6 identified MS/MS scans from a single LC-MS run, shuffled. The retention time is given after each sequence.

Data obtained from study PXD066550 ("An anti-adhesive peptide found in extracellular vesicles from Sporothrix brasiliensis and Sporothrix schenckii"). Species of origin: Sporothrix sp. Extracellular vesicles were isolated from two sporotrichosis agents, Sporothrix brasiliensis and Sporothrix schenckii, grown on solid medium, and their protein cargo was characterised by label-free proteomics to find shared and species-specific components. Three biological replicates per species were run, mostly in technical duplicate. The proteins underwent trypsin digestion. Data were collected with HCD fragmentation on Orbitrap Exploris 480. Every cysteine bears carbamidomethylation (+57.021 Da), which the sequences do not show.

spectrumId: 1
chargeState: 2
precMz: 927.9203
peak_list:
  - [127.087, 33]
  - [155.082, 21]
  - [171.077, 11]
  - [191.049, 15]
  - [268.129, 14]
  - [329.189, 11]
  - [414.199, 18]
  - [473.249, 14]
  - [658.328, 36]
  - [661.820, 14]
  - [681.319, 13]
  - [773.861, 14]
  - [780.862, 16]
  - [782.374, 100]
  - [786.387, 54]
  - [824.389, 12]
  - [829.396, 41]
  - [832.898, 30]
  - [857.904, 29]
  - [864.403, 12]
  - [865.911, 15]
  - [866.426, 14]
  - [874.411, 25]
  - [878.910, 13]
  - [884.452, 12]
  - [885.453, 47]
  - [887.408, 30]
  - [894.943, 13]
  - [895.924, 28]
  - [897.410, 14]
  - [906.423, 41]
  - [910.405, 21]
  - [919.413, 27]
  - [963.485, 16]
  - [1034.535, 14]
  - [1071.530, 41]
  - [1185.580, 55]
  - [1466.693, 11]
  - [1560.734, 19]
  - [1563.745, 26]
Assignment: (+43.01)-M(+15.99)TPSGHNWVQGQGSGPR
Certainty: 90%
Fragment ions: [(127.087, "int GP-CO"), (155.082, "int GP"), (191.049, "b1"), (329.189, "y3"), (473.249, "y5"), (658.328, "y7"), (661.820, "y12++"), (773.861, "y15-NH3++"), (782.374, "y15++"), (786.387, "y8"), (824.389, "y16-NH3++"), (832.898, "y16++"), (885.453, "y9"), (895.924, "p-CH4SO++"), (919.413, "p-NH3++"), (1071.530, "y10"), (1185.580, "y11"), (1466.693, "y14"), (1563.745, "y15")]
tR = 39.5 min

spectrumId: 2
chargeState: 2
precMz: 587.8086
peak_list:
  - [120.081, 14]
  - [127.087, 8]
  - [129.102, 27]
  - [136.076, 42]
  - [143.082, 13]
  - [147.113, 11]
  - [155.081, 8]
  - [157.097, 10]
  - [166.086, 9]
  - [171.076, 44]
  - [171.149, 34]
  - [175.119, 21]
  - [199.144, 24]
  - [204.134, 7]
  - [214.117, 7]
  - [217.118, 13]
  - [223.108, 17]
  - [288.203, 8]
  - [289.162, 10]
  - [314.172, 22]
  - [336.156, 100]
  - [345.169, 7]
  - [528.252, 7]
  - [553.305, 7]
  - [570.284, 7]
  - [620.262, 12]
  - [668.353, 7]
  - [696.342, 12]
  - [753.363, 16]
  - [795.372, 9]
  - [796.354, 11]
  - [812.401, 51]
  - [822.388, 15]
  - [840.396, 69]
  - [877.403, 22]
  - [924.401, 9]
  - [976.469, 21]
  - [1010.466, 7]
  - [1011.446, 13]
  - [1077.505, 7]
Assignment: VVVGTVTDDNR
Certainty: 99%
Fragment ions: [(171.149, "a2"), (175.119, "y1"), (199.144, "b2"), (289.162, "y2"), (620.262, "y5"), (877.403, "y8"), (976.469, "y9")]
tR = 27.2 min

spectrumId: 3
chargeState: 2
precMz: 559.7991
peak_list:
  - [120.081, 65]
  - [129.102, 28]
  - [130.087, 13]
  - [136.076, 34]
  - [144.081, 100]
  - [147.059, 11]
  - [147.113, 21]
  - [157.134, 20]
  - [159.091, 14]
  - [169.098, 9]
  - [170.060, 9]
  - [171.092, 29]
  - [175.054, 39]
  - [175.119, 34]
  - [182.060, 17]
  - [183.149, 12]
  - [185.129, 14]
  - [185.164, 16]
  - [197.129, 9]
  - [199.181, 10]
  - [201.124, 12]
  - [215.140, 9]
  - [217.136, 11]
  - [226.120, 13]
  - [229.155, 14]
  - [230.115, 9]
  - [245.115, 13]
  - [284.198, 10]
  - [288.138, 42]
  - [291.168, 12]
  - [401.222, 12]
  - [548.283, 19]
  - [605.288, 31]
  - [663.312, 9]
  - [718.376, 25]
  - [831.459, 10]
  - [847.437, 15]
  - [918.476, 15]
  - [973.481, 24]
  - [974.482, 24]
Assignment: (+43.01)-MLLLGAGESGK
Certainty: 90%
Fragment ions: [(129.102, "y1-H2O"), (130.087, "y1-NH3"), (147.059, "a1"), (147.113, "y1"), (175.054, "b1"), (230.115, "y5-H2O++"), (284.198, "int LLG"), (288.138, "b2"), (291.168, "y3"), (401.222, "b3"), (605.288, "y7"), (718.376, "y8"), (831.459, "y9")]
tR = 84.8 min

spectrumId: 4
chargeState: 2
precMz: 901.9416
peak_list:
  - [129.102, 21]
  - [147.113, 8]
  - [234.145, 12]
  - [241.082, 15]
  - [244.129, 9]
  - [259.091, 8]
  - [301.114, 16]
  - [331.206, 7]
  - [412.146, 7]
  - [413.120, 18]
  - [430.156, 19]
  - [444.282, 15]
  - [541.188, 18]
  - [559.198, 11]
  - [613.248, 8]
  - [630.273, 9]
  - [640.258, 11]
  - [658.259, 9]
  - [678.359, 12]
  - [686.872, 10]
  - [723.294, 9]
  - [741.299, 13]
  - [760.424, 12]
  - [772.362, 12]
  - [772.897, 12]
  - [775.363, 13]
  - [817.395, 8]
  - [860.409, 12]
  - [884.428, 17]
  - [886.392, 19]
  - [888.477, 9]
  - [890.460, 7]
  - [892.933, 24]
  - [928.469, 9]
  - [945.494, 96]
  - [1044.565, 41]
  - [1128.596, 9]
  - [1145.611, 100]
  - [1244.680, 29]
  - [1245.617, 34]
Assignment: EEGDQVTVGQCRPLSK
Certainty: 99%
Fragment ions: [(129.102, "y1-H2O"), (147.113, "y1"), (234.145, "y2"), (241.082, "b2-H2O"), (259.091, "b2"), (301.114, "int GDQ"), (430.156, "int EGDQ"), (444.282, "y4"), (541.188, "b5-H2O"), (559.198, "b5"), (640.258, "b6-H2O"), (678.359, "y12-NH3++"), (686.872, "y12++"), (741.299, "b7-H2O"), (772.897, "y14++"), (888.477, "y7"), (892.933, "p-H2O++"), (928.469, "y8-NH3"), (945.494, "y8"), (1044.565, "y9"), (1145.611, "y10"), (1244.680, "y11")]
tR = 36.4 min

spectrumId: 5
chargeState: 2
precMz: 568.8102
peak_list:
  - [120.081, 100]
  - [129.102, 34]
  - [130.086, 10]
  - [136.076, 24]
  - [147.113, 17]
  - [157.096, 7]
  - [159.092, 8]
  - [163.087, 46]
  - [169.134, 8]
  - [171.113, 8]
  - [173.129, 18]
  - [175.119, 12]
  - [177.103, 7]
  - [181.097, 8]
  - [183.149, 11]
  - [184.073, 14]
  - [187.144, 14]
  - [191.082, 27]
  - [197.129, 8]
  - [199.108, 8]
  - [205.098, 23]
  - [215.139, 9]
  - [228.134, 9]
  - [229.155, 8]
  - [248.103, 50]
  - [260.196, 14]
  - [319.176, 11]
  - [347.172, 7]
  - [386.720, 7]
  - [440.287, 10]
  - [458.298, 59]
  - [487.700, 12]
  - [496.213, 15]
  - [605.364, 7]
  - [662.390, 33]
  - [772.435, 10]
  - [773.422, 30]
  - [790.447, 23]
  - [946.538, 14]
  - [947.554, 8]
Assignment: (+43.01)-FGVQGFPTLK
Certainty: 85%
Other contenders: (+43.01)-FGVQGFPTIK (confidence 5%)
These differ only by I and L, which have the same mass.
Fragment ions (top candidate): [(120.081, "Imm-F"), (129.102, "y1-H2O"), (130.086, "y1-NH3"), (147.113, "y1"), (157.096, "int GV"), (163.087, "a1"), (171.113, "int PT-CO"), (177.103, "int GF-CO"), (181.097, "int PT-H2O"), (187.144, "int TL-CO"), (191.082, "b1"), (197.129, "int TL-H2O"), (199.108, "int PT"), (205.098, "int GF"), (215.139, "int TL"), (228.134, "int VQ"), (248.103, "b2"), (260.196, "y2"), (319.176, "a3"), (347.172, "b3"), (386.720, "y7-H2O++"), (440.287, "y4-H2O"), (458.298, "y4"), (605.364, "y5"), (662.390, "y6"), (772.435, "y7-H2O"), (773.422, "y7-NH3"), (790.447, "y7"), (946.538, "y9")]
tR = 91.1 min

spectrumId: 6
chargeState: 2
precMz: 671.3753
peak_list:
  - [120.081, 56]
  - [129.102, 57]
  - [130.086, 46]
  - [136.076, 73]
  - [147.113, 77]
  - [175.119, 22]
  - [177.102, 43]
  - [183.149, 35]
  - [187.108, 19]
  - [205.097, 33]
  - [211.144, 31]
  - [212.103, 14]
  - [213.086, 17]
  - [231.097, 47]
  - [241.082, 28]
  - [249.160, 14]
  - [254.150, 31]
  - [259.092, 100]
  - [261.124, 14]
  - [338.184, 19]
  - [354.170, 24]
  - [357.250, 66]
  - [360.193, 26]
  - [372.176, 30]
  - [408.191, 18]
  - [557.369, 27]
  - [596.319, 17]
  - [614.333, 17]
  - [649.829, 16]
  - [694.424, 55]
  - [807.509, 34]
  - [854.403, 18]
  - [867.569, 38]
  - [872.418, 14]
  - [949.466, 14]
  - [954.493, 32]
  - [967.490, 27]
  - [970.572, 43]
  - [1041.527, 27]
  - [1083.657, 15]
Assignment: EEIYLHSLPIK
Certainty: 99%
Fragment ions: [(129.102, "y1-H2O"), (130.086, "y1-NH3"), (136.076, "Imm-Y"), (147.113, "y1"), (183.149, "int LP-CO"), (211.144, "int LP"), (231.097, "a2"), (241.082, "b2-H2O"), (259.092, "b2"), (338.184, "int LHS"), (354.170, "b3-H2O"), (357.250, "y3"), (372.176, "b3"), (557.369, "y5"), (694.424, "y6"), (807.509, "y7"), (854.403, "b7-H2O"), (872.418, "b7"), (967.490, "b8-H2O"), (970.572, "y8"), (1083.657, "y9")]
tR = 80.0 min